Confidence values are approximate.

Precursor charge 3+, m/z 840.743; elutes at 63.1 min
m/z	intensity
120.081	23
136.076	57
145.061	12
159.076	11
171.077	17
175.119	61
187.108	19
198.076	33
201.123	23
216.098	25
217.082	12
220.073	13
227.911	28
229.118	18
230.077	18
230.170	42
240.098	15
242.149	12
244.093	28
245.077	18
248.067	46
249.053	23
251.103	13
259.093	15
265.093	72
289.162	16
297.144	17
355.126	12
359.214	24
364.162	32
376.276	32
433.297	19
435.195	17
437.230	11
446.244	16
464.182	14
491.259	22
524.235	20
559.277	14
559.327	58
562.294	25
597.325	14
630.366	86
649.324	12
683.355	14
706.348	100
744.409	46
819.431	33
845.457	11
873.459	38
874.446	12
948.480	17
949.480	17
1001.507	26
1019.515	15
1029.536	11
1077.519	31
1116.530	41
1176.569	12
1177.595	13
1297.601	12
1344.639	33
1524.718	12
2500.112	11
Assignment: [+229.1629]-ESLANEQDLDVEELGSAGTSAR (confidence 0.99)
PTMs: a TMT 6/10/11-plex tag on the N-terminus | From protein: Helicase ARIP4 (RAD54L2, Q9Y4B4) | Residues: 635-656 | Species: Homo sapiens | Neutral mass: 2519.207 Da | Stretches of unproven order: L9-D10, G18-A21
What each peak is: 145.061 GS internal, 159.076 SA internal, 175.119 y1, 201.123 SL internal, 216.098 GSA internal, 229.118 DL internal, 230.170 whole tag, 244.093 NE internal, 259.093 EE internal, 359.214 b1, 446.244 b2, 491.259 y5, 559.327 b3, 562.294 y6, 630.366 b4, 649.324 y7, 706.348 y8, 744.409 b5, 819.431 y9, 845.457 a6, 873.459 b6, 948.480 y10, 949.480 y10 13C, 1001.507 b7, 1077.519 y11, 1116.530 b8, 1176.569 y12, 1344.639 b10

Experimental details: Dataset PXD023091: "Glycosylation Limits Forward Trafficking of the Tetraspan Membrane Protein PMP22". The biological source of the sample is Homo sapiens. Proteolysis was carried out with trypsin. Fragmentation by HCD.